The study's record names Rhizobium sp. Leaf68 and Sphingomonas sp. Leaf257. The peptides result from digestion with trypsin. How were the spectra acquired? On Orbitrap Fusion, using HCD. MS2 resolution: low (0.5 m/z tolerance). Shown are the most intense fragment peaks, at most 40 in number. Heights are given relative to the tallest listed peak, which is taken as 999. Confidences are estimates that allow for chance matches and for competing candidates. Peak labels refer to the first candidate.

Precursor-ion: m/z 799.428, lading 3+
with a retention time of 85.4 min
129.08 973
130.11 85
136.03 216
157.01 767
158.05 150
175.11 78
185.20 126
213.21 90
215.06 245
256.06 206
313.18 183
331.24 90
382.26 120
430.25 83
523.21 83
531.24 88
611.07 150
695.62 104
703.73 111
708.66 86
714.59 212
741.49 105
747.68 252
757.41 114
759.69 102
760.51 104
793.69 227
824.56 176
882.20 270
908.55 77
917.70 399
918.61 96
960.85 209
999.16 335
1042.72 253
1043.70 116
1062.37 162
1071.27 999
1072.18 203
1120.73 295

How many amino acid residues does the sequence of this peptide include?
It has 22 residues.

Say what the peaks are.
y3 +AIK at 331.24, y4 +V at 430.25, y8 at 908.55, y11++ +PSK at 611.07, y13++ +GK at 703.73, y14++ +L at 759.69, y15++ +E at 824.56, y16++ +D at 882.20, y17++ +A at 917.70, y18++ +Y at 999.16, y19++ +S at 1042.72, y19+++ at 695.62, y20++ +G at 1071.27, y20+++ at 714.59, y21++ +V at 1120.73, y21+++ at 747.68, b1 +[Carbamyl]-I at 157.01, b2 +V at 256.06, b4-H2O at 382.26, a1 or y1-H2O at 129.08, b3 or y3-H2O at 313.18, p-H2O+++ at 793.69, Y immonium at 136.03

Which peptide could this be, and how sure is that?
[Carbamyl]-IVGSYADELGKPSKTETFVAIK [85%]

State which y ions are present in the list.
y3, y4, y8, y11, y13, y14, y15, y16, y17, y18, y19, y20 and y21.

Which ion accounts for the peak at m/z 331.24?
m/z 331.24 is y3: the last 3 residues (AIK), charge 1+.

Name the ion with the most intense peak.
m/z 1071.27 is y20++: the last 20 residues (GSYADELGKPSKTETFVAIK), charge 2+.

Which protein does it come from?
Glucose-6-phosphate 1-dehydrogenase (zwf, A0ABU5LP35, Sphingomonas sanguinis), residues 295 to 316.